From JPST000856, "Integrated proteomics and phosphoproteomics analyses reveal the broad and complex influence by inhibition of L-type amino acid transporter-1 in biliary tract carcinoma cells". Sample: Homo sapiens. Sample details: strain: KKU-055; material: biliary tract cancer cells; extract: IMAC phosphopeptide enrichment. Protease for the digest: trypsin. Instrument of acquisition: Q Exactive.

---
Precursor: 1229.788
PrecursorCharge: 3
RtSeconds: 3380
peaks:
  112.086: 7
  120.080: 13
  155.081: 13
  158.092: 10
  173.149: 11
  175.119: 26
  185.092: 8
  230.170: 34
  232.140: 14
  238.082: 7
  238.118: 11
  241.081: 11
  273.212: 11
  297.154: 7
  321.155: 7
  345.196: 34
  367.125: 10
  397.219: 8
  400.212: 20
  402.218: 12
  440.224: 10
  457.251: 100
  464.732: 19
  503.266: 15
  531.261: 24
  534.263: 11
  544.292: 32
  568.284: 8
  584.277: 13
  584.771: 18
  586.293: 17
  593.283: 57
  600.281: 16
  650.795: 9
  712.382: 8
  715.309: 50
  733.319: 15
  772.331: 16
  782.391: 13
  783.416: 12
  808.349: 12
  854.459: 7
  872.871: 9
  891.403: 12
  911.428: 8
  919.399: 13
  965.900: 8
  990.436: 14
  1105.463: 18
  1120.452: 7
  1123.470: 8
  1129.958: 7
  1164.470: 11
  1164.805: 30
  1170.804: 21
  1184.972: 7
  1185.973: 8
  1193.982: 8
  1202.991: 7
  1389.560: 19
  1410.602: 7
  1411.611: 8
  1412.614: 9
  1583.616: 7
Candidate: (+229.16)-DGES(+79.97)DGFADEEES(+79.97)GEEGEEDQEEGREPGAGR
Confidence in the match: very high, 99%
Alternative assignments: n/a
Mods: a TMT 6/10/11-plex tag on the N-terminus, phosphorylation on S4 and phosphorylation on S13 | Elemental formula: C136[13C]4H210N39[15N]O73P2 | Bonds covered: 14 of 30 | From protein: Nestin (NES, P48681) | Residues: 1406-1436 | Order not fixed by the main ion series: S4-S13, G14-E15, G17-E19, Q21-E22, G24-R25, P27-A29
Annotated peaks: imm(R-NH3) at 112.086, imm(F) at 120.080, int(PG) at 155.081, y1-NH3 at 158.092, y1 at 175.119, tag ion at 230.170, y2 at 232.140, b1 at 345.196, y8++ at 400.212, b2 at 402.218, y5-NH3 at 440.224, y5 at 457.251, y9++ at 464.732, a3 at 503.266, b3 at 531.261, y6-H2O at 568.284, y11-H2O++ at 584.277, y11-NH3++ at 584.771, y6 at 586.293, y11++ at 593.283, b4-H3PO4 at 600.281, y12++ at 650.795, b6-H3PO4 at 772.331, y8-NH3 at 782.391, y15++ at 808.349, y16++ at 872.871, y9-NH3 at 911.428, b7-H3PO4 at 919.399, y18++ at 965.900, b8-H3PO4 at 990.436, b9-H3PO4 at 1105.463, y22-H3PO4++ at 1193.982, y13-H2O at 1411.611, y13-NH3 at 1412.614